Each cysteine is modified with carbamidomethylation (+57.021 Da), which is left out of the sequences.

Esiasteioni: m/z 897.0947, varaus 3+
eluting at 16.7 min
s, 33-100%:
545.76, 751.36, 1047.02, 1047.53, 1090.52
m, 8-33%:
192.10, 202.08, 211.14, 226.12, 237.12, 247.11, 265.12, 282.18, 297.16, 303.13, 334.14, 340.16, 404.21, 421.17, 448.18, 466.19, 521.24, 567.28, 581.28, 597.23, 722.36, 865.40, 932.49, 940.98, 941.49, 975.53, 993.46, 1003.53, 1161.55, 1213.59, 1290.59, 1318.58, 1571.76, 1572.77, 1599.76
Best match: YTSNMPDGRPAGAPLAPGANPSYGAEK - high
Monoisotopic mass: 2688.2602 Da | Order taken from the database: Y1-T2, S3-N4, P6-D7, G8-A13, P14-L15, G18-A19, P21-S22, G24-K27
Annotated peaks: 202.08 internal SN, 211.14 internal PL, 226.12 internal PAG, 237.12 a2, 247.11 b2-H2O, 265.12 b2, 282.18 internal APL, 297.16 internal PAGA, 303.13 internal TSN, 334.14 b3-H2O, 340.16 internal PGAN, 404.21 y4, 421.17 internal YGAE, 448.18 b4-H2O, 466.19 b4, 545.76 y11 2+, 567.28 y5, 581.28 y12 2+, 597.23 b5, 751.36 y7, 865.40 y8, 940.98 y20 2+, 941.49 y20 2+ isotope, 993.46 y10, 1047.02 y22 2+, 1047.53 y22 2+ isotope, 1090.52 y11, 1161.55 y12, 1290.59 a13, 1318.58 b13, 1571.76 a16, 1572.77 a16 isotope, 1599.76 b16

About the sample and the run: The protease used was trypsin. Instrument = Q Exactive; fragmentation = HCD.